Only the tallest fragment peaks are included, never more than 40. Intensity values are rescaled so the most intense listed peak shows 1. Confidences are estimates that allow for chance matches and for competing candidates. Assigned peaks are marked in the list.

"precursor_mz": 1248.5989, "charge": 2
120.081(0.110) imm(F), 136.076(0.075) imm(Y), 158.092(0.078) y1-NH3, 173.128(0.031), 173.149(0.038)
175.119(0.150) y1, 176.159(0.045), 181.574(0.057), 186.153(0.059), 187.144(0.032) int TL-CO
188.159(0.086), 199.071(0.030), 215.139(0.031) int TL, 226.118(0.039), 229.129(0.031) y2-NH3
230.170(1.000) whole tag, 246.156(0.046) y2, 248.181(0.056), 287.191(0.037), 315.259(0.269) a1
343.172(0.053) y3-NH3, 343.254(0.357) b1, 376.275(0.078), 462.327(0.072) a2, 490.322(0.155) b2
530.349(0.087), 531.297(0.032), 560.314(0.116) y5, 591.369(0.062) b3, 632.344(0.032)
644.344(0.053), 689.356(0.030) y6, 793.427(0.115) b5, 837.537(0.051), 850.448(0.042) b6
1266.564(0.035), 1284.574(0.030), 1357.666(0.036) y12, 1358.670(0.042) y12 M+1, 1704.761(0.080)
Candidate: (tmt)-LFTSDGC(cam)EGSFYTLESLNAR (prob. 0.99)
Modified residues: a TMT 6/10/11-plex tag on the N-terminus and carbamidomethylation on C7 | Molecular formula: C106[13C]4H167N26[15N]O37S | Calculated mass: 2495.1841 Da | Share of listed intensity explained: 75% | Backbone bonds with an ion: 10 of 19 | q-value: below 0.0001 | Protein: Huntingtin (Htt, P42859) | Protein's organism: Mus musculus

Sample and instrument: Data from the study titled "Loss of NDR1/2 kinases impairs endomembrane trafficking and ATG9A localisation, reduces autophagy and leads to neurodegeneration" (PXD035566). The origin of the sample is Mus musculus. Experimental condition: strain: C57BL/6J background; material: hippocampus; time: postnatal day 20; extract: total proteome (phospho-enrichment flow-through), high-pH reversed-phase fraction; tmt mix: 5 control and 5 Ndr1/2 double knockout hippocampi; fraction: high-pH fraction 4. Protease for the digest: trypsin. Instrument: Orbitrap Eclipse, HCD.